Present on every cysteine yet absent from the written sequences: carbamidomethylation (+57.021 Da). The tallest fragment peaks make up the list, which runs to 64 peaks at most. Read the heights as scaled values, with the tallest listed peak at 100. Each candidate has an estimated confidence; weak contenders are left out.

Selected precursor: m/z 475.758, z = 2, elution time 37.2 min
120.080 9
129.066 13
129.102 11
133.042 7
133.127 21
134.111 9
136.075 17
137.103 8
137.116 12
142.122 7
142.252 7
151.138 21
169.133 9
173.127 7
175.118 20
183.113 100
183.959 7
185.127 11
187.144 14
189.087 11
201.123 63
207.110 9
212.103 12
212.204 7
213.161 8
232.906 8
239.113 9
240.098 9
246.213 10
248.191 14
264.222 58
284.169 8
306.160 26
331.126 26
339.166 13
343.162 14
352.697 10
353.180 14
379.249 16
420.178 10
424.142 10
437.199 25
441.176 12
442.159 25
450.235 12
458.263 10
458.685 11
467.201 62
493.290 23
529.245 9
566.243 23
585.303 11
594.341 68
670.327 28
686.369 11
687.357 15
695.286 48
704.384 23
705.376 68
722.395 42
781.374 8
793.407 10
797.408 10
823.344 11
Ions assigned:
* 151.138 = y1 +K(+4)
* 264.222 = y2 +L
* 379.249 = y3 +D
* 493.290 = y4 +N
* 594.341 = y5 +T
* 722.395 = y6 +Q
* 133.127 = y1-H2O
* 134.111 = y1-NH3
* 246.213 = y2-H2O
* 704.384 = y6-H2O
* 705.376 = y6-NH3
* 352.697 = y6-H2O++
* 339.166 = b3-H2O
* 201.123 = a2
* 331.126 = int(TND)
* 343.162 = int(NDL)
Best match: EVQTNDLK(+4) 99%
Elemental formula: C39H63[2H]4N11O16; Matched intensity: 39%; Cleavages seen: 6 of 7; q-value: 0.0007; Protein match: Small ribosomal subunit protein eS1 (RPS3A, P61247); Location: 175-182; Order not fixed by the main ion series: E1-V2

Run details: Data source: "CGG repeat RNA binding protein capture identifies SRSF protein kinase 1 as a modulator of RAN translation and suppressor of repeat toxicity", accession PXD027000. Organism of origin: Homo sapiens. The sample: strain: HEK293T; material: cells; extract: FLAG pull-down of PP7-tagged RNA. The digest was prepared with trypsin. Fragmentation by HCD; spectra measured on Orbitrap Fusion.